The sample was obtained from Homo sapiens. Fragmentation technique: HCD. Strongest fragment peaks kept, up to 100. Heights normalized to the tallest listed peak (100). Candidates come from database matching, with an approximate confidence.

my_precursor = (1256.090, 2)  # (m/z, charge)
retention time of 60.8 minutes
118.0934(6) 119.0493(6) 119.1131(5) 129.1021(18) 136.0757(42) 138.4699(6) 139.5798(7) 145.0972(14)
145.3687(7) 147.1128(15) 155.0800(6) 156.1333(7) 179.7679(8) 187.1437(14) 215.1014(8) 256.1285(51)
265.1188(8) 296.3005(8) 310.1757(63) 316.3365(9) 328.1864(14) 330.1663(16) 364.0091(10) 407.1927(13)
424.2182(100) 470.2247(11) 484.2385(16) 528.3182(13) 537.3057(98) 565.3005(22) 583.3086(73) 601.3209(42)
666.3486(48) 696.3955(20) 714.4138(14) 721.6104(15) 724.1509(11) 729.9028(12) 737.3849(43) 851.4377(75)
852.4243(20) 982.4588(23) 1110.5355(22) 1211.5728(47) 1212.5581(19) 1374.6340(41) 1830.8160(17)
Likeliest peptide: TATIDVIYEMYTQMNAELNYK
Match confidence: 99%
Chemical formula: C111H171N25O37S2 | Calculated mass: 2510.1709 Da | Matched intensity: 80% | Bond coverage: 13 of 20 | Protein: Glycolipid transfer protein (GLTP, Q9NZD2) | Protein's organism: Homo sapiens | Neutral mass: 2510.165 Da | Order not shown by the fragments: T1-V6, Y8-M10
Identified fragments: 424.2182 [y3]; 537.3057 [y4]; 851.4377 [y7]; 583.3086 [b6-18]; 310.1757 [y2]; 256.1285 [b3-18]; 666.3486 [y5]; 1211.5728 [y10]; 737.3849 [y6]; 601.3209 [b6]; 136.0757 [immonium Y]; 1374.6340 [y11]; 982.4588 [y8]; 1110.5355 [y9]; 696.3955 [b7-18]; 129.1021 [y1-18]; 330.1663 [internal TID]; 484.2385 [b5-18]; 147.1128 [y1]; 145.0972 [a2]; 328.1864 [internal IDV]; 714.4138 [b7]; 407.1927 [y3-17]; 215.1014 [internal DV]; 265.1188 [internal YT]; 155.0800 [b2-18]